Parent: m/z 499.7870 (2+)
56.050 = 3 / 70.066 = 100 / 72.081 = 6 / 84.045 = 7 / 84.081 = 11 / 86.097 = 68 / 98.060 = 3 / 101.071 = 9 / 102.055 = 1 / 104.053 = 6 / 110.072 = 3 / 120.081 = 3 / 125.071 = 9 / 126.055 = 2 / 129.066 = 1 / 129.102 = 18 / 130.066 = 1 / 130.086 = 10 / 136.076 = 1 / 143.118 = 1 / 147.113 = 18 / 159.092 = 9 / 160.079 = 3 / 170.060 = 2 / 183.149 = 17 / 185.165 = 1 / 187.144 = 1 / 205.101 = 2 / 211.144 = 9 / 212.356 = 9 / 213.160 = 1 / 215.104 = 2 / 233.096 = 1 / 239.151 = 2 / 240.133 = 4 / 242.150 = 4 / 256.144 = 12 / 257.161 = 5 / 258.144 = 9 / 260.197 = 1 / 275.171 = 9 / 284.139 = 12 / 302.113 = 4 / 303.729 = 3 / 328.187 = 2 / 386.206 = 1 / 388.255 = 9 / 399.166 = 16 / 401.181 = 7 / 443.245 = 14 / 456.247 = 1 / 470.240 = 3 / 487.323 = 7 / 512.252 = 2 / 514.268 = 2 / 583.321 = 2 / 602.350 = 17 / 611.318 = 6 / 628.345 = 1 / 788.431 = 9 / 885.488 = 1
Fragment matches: immonium P at 70.066, immonium L/I at 86.097, y1-H2O at 129.102, y1 at 147.113, y5 at 602.350, a2 at 183.149, int(PWD) at 399.166, y7^2+ at 443.245, int(PW-CO) at 256.144, int(PW) at 284.139, immonium K-NH3 at 84.081, y1-NH3 at 130.086, y6 at 788.431, y3 at 388.255, immonium Q at 101.071, y2-NH3 at 258.144, b2 at 211.144, immonium W at 159.092, y2 at 275.171, y4 at 487.323, int(WDV) at 401.181, immonium Q-NH3 at 84.045, immonium V at 72.081, b5 at 611.318, y2-H2O at 257.161, int(LQ) at 242.150, int(WD) at 302.113, a5 at 583.321, int(DVL) at 328.187, int(DV) at 215.104, b4 at 512.252, int(WDVL) at 514.268, y6-NH3^2+ at 386.206, y7 at 885.488, int(VL) at 213.160, int(DVLQ) at 456.247, int(VL-CO) at 185.165
Candidate peptides:
1. LPWDVLQK, probability 0.99
Molecular formula: C48H75N11O12
Monoisotopic mass: 997.5597 Da
Precursor mass error: -0.2 ppm
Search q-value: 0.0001
Neutral mass: 997.559 Da

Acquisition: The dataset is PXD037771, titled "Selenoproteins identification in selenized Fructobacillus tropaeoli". The origin of the sample is Fructobacillus tropaeoli. Sample conditions: strain: CRL 2034; material: cell-free extract; medium: MRSf; time: 24 h growth; extract: size-exclusion chromatography selenium peak fraction, trypsin digest. Proteolysis was carried out with trypsin. The spectra come from Q Exactive HF, and fragmentation was by HCD.